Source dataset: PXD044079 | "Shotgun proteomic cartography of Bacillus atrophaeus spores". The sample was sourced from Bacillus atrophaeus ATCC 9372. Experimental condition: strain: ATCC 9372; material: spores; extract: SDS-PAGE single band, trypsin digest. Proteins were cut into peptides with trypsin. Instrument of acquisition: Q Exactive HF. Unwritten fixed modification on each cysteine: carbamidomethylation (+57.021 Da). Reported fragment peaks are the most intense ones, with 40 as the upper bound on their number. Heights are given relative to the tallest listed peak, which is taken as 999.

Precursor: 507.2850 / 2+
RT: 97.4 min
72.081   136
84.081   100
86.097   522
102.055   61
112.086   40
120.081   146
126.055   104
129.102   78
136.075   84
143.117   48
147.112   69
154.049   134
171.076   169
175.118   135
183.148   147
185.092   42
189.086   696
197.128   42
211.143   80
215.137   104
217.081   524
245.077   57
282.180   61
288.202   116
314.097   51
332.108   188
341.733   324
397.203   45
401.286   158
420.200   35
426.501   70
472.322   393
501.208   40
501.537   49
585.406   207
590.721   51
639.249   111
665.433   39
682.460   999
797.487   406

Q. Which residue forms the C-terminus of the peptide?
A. It is arginine (R).

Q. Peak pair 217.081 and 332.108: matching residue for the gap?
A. They sit 115.027 apart, and that matches aspartate (D) (residue mass 115.027).

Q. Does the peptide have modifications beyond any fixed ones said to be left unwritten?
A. No, there is none to report.

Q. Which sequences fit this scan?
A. SEDPLAILR
P(correct): 99%

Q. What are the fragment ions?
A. 86.097 = immonium L/I | 102.055 = immonium E | 112.086 = immonium R-NH3 | 175.118 = y1 | 183.148 = int(PL-CO) | 189.086 = a2 | 211.143 = int(PL) | 217.081 = b2 | 245.077 = int(ED) | 282.180 = int(PLA) | 288.202 = y2 | 314.097 = b3-H2O | 332.108 = b3 | 341.733 = y6++ | 401.286 = y3 | 472.322 = y4 | 585.406 = y5 | 665.433 = y6-NH3 | 682.460 = y6 | 797.487 = y7

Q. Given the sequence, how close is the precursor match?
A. With a calculated m/z of 507.2849, the error comes to +0.1 ppm.

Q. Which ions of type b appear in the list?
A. b2 and b3.

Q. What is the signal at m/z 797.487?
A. m/z 797.487 is labelled y7, which refers to the last 7 residues (DPLAILR), charge 1+.